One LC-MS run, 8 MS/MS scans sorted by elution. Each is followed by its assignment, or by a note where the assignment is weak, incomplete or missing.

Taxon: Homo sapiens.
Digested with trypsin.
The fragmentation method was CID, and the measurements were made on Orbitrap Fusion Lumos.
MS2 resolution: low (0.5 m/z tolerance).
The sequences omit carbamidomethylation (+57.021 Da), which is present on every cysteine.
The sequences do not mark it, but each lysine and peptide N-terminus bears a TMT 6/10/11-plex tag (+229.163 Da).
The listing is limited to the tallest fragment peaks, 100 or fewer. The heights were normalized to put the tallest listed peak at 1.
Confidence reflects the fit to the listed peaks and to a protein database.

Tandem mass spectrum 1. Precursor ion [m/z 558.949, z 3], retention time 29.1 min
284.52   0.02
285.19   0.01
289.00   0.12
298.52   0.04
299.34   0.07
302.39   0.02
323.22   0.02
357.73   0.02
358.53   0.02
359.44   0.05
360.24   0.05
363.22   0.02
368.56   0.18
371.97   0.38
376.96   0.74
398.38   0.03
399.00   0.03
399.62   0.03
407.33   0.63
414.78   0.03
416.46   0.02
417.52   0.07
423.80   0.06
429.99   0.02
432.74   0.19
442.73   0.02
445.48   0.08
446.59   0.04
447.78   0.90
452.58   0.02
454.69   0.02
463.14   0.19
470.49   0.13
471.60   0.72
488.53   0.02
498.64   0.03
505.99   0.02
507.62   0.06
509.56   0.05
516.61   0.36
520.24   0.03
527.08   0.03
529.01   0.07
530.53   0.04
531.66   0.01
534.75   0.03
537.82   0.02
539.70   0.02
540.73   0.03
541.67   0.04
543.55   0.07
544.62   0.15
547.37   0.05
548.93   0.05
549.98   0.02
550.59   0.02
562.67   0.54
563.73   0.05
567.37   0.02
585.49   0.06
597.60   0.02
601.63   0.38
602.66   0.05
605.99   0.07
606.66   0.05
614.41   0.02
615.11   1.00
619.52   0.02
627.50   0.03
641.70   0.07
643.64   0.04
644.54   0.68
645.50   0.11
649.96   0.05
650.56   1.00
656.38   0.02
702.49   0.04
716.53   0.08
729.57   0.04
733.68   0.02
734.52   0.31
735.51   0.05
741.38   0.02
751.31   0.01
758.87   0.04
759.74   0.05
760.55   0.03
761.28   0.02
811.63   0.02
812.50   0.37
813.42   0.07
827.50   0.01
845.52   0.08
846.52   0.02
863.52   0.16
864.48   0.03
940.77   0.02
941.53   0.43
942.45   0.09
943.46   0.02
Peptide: EGNNPAEN[+0.9840]GDAK
Probability correct: 0.99
Fragment annotation: {"619.52": "y4", "734.52": "y5", "863.52": "y6", "516.61": "y8^2+", "644.54": "b4", "812.50": "b6", "941.53": "b7", "471.60": "b7^2+", "615.11": "b10^2+", "650.56": "b11^2+", "716.53": "y5-H2O", "645.50": "b4 13C", "735.51": "y5 13C", "813.42": "b6 13C", "864.48": "y6 13C", "942.45": "b7 13C"}

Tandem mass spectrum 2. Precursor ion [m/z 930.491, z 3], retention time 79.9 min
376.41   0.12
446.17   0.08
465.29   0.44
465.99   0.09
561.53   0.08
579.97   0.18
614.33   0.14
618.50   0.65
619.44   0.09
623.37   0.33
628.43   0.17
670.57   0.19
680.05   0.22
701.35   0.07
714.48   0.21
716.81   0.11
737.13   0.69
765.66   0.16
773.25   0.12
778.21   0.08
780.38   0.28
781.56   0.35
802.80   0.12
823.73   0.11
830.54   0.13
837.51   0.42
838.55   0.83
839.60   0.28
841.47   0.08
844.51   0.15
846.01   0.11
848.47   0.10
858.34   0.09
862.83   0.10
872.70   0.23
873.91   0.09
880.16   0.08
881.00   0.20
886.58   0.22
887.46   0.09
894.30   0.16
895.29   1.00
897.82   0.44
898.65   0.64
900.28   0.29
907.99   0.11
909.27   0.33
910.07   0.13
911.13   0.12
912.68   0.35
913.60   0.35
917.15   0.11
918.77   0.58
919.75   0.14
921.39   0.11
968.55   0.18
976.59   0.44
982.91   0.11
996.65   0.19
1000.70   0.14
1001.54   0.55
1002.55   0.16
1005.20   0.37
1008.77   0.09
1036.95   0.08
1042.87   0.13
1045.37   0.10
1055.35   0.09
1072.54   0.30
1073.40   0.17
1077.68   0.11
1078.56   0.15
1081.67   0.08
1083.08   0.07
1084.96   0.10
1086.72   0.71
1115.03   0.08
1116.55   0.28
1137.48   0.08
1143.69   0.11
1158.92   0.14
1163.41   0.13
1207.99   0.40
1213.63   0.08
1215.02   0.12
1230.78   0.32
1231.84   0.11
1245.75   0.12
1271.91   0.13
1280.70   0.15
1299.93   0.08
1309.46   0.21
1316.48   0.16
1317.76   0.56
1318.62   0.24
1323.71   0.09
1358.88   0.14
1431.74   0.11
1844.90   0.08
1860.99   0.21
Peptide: KIGGDAGTSLNSNDYGYGGQK
Probability correct: 0.99
Fragment annotation: {"376.41": "y1", "561.53": "y3", "618.50": "y4", "781.56": "y5", "838.55": "y6", "1001.54": "y7", "1116.55": "y8", "1230.78": "y9", "1317.76": "y10", "1431.74": "y11", "773.25": "y12^2+", "1860.99": "y16", "465.29": "b5^2+", "1000.70": "b6", "1158.92": "b8", "579.97": "b8^2+", "1245.75": "b9", "623.37": "b9^2+", "1358.88": "b10", "680.05": "b10^2+", "737.13": "b11^2+", "837.51": "b13^2+", "895.29": "b14^2+", "976.59": "b15^2+", "1005.20": "b16^2+", "1086.72": "b17^2+", "1115.03": "b18^2+", "1143.69": "b19^2+", "1207.99": "b20^2+", "1213.63": "y9-NH3", "912.68": "b5-NH3", "1077.68": "b17-H2O^2+", "619.44": "y4 13C", "839.60": "y6 13C", "1002.55": "y7 13C", "1231.84": "y9 13C", "1318.62": "y10 13C"}

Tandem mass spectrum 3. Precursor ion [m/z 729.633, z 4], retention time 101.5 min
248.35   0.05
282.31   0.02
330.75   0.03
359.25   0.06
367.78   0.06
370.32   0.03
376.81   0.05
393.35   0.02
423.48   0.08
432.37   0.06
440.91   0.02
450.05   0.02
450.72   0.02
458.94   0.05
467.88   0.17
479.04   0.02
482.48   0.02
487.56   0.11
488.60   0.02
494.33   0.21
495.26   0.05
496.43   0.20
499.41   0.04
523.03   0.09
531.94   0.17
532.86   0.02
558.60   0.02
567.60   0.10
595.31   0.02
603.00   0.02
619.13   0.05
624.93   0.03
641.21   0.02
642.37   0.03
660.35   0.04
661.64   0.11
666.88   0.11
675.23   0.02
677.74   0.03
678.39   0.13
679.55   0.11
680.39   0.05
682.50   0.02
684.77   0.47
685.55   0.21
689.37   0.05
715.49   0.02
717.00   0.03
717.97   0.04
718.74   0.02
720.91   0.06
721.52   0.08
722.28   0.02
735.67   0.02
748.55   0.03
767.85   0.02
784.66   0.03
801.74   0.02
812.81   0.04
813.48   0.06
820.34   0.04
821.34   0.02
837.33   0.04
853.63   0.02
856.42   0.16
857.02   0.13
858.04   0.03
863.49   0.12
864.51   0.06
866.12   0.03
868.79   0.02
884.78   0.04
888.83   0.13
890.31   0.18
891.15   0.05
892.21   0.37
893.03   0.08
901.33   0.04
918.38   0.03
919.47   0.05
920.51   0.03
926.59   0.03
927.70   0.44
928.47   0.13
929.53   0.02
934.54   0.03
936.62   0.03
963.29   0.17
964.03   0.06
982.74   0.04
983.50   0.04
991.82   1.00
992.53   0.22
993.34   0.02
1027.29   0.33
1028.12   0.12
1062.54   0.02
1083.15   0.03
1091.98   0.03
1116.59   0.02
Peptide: FSEQAAQRAHTLLSPPSANNATFAR as its M+1 isotope
Probability correct: 0.95
Fragment annotation: {"393.35": "y3", "494.33": "y4", "721.52": "b4", "863.49": "b6", "991.82": "b7", "496.43": "b7^2+", "678.39": "b10^2+", "684.77": "b17^3+ or y19^3+", "495.26": "y4 13C"}

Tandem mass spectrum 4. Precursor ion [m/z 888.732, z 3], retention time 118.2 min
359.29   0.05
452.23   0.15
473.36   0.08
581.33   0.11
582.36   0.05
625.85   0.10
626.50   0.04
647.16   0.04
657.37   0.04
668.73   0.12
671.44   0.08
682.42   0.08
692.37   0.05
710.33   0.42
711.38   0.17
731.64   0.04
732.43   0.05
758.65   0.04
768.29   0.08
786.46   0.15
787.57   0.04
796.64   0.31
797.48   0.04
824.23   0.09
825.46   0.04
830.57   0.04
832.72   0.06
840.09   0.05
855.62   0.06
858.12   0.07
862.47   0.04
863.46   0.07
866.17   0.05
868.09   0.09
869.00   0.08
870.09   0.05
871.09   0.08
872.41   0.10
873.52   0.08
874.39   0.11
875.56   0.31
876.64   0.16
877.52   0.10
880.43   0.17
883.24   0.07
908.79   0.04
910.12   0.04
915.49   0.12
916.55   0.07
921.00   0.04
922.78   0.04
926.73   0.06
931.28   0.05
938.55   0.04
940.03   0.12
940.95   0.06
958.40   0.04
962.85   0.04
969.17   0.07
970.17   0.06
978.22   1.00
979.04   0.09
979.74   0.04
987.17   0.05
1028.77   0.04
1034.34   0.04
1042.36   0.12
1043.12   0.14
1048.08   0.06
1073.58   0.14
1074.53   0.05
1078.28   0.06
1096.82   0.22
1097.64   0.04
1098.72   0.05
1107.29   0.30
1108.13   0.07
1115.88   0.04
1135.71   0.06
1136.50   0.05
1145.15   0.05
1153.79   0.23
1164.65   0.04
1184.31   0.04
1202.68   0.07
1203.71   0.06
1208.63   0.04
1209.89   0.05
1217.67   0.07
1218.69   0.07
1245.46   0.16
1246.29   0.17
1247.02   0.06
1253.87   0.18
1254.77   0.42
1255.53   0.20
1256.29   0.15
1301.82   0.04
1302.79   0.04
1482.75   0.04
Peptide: no confident match

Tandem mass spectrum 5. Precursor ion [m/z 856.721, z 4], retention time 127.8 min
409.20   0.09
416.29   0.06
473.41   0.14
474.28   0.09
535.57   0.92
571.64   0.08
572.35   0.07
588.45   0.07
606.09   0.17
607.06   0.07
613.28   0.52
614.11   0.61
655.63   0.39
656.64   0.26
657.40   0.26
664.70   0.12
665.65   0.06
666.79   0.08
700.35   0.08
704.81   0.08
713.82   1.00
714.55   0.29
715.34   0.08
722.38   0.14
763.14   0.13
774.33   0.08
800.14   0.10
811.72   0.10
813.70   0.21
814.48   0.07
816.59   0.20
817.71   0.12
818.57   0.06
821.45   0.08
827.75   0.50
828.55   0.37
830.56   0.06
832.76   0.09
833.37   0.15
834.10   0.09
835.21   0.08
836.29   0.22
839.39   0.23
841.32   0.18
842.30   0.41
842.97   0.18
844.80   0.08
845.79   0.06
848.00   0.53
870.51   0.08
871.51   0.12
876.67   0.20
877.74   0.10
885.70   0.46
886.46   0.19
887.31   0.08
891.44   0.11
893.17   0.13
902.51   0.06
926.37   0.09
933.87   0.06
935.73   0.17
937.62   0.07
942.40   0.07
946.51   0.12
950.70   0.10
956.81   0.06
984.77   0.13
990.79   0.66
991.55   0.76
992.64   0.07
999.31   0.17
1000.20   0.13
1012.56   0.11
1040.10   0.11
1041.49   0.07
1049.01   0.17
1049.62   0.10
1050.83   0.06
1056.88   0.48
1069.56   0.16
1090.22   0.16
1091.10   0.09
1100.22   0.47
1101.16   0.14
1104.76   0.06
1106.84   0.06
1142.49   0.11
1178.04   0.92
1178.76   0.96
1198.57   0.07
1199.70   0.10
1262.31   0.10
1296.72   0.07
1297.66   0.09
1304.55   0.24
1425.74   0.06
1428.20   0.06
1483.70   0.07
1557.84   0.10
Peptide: ILCEAPVESVVQ[+0.9840]VSGTVISRPAGQENPK
Probability correct: 0.40
Other contenders: ILCEAPVESVVQVSGTVISRPAGQEN[+0.9840]PK (confidence 0.20); another sequence or form (confidence 0.40)
Localization is not certain.
Fragment annotation under the best match: {"473.41": "y2", "1069.56": "y8", "535.57": "y8^2+", "613.28": "y9^2+", "1425.74": "y11", "763.14": "y12^2+", "813.70": "y13^2+", "842.30": "y14^2+", "885.70": "y15^2+", "666.79": "y17^3+", "1049.01": "y18^2+", "1142.49": "y20^2+", "816.59": "b5", "1012.56": "b7", "871.51": "b14^2+", "950.70": "b16^2+", "1056.88": "b18^2+", "1100.22": "b19^2+", "1178.04": "b20^2+", "1262.31": "b22^2+", "588.45": "a3", "713.82": "y11^2+ or b11^2+", "817.71": "b5 13C"}

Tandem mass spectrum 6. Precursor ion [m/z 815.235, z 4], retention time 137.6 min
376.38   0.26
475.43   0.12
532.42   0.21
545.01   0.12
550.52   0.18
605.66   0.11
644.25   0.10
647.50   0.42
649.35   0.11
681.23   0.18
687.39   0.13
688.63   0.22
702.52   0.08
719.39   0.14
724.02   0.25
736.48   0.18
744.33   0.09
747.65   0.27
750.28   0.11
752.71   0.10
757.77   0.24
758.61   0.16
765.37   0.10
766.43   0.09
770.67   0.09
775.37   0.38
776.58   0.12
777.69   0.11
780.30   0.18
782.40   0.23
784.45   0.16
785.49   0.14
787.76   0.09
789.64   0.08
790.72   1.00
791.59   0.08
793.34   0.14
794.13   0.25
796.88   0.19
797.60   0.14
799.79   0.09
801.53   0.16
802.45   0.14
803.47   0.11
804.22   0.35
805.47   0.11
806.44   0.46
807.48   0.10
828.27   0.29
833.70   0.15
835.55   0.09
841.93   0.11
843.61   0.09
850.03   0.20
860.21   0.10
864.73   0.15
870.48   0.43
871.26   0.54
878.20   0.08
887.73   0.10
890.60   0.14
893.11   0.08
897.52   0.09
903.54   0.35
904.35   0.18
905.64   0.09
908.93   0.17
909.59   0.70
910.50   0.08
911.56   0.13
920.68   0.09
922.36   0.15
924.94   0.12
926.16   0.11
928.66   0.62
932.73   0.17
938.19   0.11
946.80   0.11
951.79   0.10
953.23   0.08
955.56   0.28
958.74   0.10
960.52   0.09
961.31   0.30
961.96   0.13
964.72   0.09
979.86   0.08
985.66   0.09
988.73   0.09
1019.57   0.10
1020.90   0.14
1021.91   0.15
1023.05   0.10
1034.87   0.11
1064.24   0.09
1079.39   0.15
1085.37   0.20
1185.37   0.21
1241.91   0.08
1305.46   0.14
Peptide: ITKSSLLKPLN[+0.9840]AITCISEHSK
Probability correct: 0.25
Other contenders: another sequence or form (confidence 0.75)
Fragment annotation: {"376.38": "y1", "801.53": "b3", "1034.87": "b13^2+", "870.48": "b4-H2O"}

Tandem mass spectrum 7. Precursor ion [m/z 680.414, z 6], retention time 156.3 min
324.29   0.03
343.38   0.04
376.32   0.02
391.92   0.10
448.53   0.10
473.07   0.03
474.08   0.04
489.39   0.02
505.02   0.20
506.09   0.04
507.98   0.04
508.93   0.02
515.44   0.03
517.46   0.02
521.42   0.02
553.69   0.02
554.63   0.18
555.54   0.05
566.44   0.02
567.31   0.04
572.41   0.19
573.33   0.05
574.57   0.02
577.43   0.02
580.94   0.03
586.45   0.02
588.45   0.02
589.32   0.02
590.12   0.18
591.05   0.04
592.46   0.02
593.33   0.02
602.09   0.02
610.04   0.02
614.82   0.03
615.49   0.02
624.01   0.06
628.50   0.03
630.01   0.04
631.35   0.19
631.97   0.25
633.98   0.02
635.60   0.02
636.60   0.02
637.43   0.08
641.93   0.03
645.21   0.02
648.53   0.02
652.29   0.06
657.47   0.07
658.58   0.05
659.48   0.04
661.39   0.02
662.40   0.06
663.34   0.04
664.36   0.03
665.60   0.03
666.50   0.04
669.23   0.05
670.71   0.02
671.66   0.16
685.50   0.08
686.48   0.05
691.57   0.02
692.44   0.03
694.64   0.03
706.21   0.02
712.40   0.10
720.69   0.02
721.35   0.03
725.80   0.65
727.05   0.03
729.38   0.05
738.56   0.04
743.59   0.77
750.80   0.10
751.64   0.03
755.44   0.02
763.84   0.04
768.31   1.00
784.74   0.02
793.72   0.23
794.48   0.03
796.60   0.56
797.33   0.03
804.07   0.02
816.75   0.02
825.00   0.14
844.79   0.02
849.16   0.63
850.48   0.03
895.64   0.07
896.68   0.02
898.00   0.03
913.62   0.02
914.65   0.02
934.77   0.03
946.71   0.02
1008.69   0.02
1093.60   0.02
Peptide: TLAGLPLLVAYKEDEIPVLKDELIHELK as its M+1 isotope
Probability correct: 0.90
Fragment annotation: {"376.32": "y1", "489.39": "y2", "712.40": "y14^3+", "750.80": "y15^3+", "793.72": "y16^3+", "515.44": "b3", "572.41": "b4", "685.50": "b5", "391.92": "b6^2+", "895.64": "b7", "448.53": "b7^2+", "505.02": "b8^2+", "590.12": "b10^2+", "671.66": "b11^2+", "554.63": "b9^2+ or b4-H2O", "573.33": "b4 13C", "896.68": "b7 13C"}

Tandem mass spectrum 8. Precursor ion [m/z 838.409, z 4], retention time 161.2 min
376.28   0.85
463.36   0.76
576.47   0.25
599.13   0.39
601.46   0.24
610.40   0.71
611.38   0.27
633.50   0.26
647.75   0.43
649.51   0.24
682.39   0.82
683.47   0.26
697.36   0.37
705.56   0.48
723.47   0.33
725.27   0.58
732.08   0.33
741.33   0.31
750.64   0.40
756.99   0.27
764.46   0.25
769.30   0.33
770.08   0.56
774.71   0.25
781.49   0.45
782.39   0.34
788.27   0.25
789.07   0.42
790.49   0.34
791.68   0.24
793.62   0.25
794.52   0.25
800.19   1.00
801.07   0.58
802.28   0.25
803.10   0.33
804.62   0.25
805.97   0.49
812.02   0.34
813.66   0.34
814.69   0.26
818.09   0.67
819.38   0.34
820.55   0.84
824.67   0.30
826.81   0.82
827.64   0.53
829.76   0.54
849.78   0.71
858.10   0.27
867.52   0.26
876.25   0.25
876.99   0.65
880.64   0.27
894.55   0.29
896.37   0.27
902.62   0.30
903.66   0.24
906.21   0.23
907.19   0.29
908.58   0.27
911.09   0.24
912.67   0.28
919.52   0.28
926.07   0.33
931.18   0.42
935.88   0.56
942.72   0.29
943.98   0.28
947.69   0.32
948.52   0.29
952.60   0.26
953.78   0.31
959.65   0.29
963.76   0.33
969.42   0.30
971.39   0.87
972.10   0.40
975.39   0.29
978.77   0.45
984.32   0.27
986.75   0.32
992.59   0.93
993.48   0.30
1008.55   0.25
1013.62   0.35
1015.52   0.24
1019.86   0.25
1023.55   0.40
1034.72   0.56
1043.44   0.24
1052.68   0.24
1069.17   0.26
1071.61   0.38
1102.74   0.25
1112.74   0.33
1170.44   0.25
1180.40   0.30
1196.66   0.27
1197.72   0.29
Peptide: SFAFPSFLEEDVVDGADTFDSSFFSK as its M+1 isotope
Probability correct: 0.99
Fragment annotation: {"376.28": "y1", "463.36": "y2", "610.40": "y3", "826.81": "y13^2+", "926.07": "y15^2+", "1112.74": "y18^2+", "682.39": "b4", "1013.62": "b7", "849.78": "b13^2+", "907.19": "b14^2+", "971.39": "b16^2+", "611.38": "y3 13C", "683.47": "b4 13C"}